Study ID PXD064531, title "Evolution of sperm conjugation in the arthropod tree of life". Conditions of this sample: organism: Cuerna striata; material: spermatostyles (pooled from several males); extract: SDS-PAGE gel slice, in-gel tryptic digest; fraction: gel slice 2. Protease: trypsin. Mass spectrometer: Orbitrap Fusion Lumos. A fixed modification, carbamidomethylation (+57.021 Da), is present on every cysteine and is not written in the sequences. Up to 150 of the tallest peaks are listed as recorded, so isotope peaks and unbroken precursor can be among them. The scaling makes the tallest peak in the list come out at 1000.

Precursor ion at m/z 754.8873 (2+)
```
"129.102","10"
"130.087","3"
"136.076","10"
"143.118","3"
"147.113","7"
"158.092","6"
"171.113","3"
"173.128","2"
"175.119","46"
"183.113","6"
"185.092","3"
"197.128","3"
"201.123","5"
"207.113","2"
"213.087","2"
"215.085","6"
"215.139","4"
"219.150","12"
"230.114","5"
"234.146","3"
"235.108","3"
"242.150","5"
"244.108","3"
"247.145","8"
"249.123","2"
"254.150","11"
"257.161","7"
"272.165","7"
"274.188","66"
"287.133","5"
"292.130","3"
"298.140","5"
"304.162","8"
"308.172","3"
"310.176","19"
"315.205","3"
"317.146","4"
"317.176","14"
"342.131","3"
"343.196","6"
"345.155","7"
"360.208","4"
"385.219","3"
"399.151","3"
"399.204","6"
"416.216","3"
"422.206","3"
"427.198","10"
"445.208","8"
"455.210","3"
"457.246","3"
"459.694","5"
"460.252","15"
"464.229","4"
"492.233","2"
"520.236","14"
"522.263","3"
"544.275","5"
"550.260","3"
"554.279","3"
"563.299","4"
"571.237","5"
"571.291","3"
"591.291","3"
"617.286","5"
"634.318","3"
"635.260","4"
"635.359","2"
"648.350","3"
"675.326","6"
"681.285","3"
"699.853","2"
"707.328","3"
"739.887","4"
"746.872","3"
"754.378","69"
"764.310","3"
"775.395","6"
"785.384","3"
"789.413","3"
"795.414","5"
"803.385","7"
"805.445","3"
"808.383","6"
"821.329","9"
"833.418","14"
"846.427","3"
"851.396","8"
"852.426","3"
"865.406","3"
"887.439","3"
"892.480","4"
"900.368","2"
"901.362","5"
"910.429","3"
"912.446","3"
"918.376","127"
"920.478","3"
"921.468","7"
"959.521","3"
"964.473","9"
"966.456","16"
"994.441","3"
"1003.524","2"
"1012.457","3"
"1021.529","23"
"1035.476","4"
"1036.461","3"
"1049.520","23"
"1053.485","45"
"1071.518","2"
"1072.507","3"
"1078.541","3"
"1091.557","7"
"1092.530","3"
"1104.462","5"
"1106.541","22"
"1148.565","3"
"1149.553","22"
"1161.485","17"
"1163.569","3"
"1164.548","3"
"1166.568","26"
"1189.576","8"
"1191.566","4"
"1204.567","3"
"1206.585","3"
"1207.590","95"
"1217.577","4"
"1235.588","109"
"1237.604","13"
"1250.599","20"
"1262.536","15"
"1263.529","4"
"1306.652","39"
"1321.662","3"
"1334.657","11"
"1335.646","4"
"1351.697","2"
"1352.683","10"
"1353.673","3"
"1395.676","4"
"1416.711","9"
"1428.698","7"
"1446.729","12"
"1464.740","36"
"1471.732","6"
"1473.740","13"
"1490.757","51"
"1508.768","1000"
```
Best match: LSAALSYQEELER (probable, 90%)
Mods: none; Precursor mass error: +5.4 ppm; Explained intensity: 52%; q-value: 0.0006; Precursor neutral mass: 1507.760 Da; Stretches of unproven order: none
Peak annotations:
1508.768: precursor
175.119: y_1
1053.485: y_8
1306.652: a_12
1166.568: y_9
1149.553: y_9-NH3
966.456: y_7
1237.604: y_10
254.150: b_3-H2O
1334.657: b_12
136.076: Y immonium
304.162: y_2
803.385: y_6
183.113: b_2-H2O
158.092: y_1-NH3
675.326: y_5
343.196: b_4
201.123: b_2
287.133: y_2-NH3
1395.676: y_12
1035.476: y_8-H2O
1148.565: y_9-H2O
1092.530: b_10
1036.461: y_8-NH3
315.205: a_4
785.384: y_6-H2O
173.128: a_2
Apparently also in the isolation window: VFTGWPGEDSEER (2+, m/z 754.84): b_2 247.145, y_4 520.236, b_5 591.291, y_5 635.260, y_6 764.310, y_7 821.329, y_8 918.376, y_9 1104.462, y_10 1161.485, y_11 1262.536